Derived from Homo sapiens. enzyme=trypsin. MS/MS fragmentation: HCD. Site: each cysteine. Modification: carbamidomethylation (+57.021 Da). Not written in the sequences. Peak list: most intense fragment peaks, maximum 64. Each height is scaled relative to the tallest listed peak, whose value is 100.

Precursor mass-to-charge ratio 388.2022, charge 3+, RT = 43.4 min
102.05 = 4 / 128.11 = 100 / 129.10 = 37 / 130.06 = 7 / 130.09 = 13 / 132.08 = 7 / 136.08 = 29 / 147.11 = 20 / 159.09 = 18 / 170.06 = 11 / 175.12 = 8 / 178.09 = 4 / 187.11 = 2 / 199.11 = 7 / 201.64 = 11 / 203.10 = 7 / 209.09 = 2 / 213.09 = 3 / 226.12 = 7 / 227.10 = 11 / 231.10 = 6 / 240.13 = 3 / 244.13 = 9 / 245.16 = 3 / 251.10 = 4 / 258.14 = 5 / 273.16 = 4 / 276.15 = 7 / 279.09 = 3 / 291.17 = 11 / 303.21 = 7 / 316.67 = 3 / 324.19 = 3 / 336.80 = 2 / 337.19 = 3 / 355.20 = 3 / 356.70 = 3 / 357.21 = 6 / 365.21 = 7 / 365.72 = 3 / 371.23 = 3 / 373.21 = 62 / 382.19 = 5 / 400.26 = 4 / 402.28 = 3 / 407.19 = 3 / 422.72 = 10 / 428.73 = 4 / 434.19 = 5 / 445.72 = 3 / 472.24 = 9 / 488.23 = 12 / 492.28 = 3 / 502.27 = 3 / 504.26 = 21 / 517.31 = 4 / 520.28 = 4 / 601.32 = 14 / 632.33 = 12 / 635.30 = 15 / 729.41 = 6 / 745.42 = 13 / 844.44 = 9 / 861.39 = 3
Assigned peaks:
y1: 147.11
y2: 276.15
y3: 373.21
y3^2: 187.11
y4: 488.23
y5: 601.32
y6: 729.41
y6^2: 365.21
y7: 844.44
y7^2: 422.72
y8^2: 504.26
b3: 434.19
y1-H2O: 129.10
y1-NH3: 130.09
y2-H2O: 258.14
y3-H2O: 355.20
y6-NH3^2: 356.70
a1: 128.11
a2: 291.17
internal PE-CO: 199.11
internal PE-H2O: 209.09
internal DP: 213.09
internal PE: 227.10
internal DK: 244.13
internal YD-CO: 251.10
internal YD: 279.09
internal DKI: 357.21
internal YDK: 407.19
internal DKID: 472.24
internal YDKI: 520.28
imm E: 102.05
imm Y: 136.08
Putative IDs:
* [Acetyl]-LYDKIDPEK | 99%
Mods: acetylation on the N-terminus; Chemical formula: C53H83N11O18; Theoretical neutral mass: 1161.5918 Da; Bond coverage: 8 of 8; Protein: Acyl carrier protein, mitochondrial (NDUFAB1, O14561); Observed mass: 1161.585 Da; Stretches of unproven order: none